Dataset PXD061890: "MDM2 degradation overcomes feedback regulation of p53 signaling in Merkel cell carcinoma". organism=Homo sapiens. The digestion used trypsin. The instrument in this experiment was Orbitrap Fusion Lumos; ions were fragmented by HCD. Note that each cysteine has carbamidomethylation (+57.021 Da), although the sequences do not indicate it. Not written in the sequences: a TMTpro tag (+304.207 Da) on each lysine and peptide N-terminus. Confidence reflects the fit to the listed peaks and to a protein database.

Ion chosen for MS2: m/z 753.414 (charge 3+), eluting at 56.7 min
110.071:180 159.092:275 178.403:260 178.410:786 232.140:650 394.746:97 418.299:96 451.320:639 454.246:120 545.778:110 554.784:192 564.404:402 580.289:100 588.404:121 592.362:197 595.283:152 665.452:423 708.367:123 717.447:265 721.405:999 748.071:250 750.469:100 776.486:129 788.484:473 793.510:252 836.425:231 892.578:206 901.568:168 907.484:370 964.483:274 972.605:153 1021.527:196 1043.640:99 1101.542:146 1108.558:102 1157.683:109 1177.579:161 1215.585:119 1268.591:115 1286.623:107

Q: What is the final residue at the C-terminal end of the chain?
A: R = arginine.

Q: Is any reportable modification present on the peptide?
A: No modification to report.

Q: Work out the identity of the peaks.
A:
232.140,y2 +GR
595.283,y5 +FTD
708.367,y6 +L
836.425,y7 +Q
964.483,y8 +Q
1101.542,y9 +H
1215.585,y10 +N
1286.623,y11 +A
418.299,b1 +L
588.404,b3 +GL
717.447,b4 +E
788.484,b5 +A
901.568,b6 +L
972.605,b7 +A
1043.640,b8 +A
1157.683,b9 +N
110.071,immonium H

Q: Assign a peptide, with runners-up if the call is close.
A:
- LGLEALAANHQQLFTDGR [0.99]

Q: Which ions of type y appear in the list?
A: y2, y5, y6, y7, y8, y9, y10 and y11.